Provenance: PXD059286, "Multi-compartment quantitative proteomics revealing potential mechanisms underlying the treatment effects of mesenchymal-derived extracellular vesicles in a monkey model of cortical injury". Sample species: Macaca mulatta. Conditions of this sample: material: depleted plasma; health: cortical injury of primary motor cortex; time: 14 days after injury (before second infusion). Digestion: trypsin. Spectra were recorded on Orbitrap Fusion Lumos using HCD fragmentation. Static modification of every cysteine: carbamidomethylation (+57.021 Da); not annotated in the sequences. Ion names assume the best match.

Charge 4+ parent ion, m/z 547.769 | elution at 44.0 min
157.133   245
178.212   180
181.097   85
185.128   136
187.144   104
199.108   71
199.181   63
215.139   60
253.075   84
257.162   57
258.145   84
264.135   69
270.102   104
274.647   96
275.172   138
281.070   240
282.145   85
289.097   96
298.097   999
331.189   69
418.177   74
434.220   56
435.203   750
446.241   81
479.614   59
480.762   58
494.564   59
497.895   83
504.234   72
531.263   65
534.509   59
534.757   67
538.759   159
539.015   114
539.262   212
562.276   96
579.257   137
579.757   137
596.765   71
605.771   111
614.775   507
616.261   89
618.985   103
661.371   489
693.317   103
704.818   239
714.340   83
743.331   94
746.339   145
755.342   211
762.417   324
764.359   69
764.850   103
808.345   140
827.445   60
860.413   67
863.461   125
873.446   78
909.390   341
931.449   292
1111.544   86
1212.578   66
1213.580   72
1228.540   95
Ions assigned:
181.097	int(PT-H2O)
187.144	int(TL-CO)
199.108	int(PT)
215.139	int(TL)
257.162	y2-H2O
258.145	y2-NH3
270.102	a2
274.647	y4++
275.172	y2
289.097	int(CQ)
298.097	b2
331.189	y5++
418.177	y3-NH3
435.203	y3
446.241	int(PGYK)
480.762	y8++
531.263	y4-NH3
579.257	b10++
579.757	b10++ M+1
605.771	b11-H2O++
614.775	b11++
661.371	y5
704.818	b13-H2O++
743.331	b6
755.342	b14-H2O++
762.417	y6
863.461	y7
1228.540	b11
First choice: CHPGYKPTTDAPTTLICQK - secure, 99%
Modifications: only the fixed ones
Molecular formula: C94H150N26O30S2
Monoisotopic mass: 2187.0453 Da
Explained intensity: 57%
Backbone bonds with an ion: 10 of 18
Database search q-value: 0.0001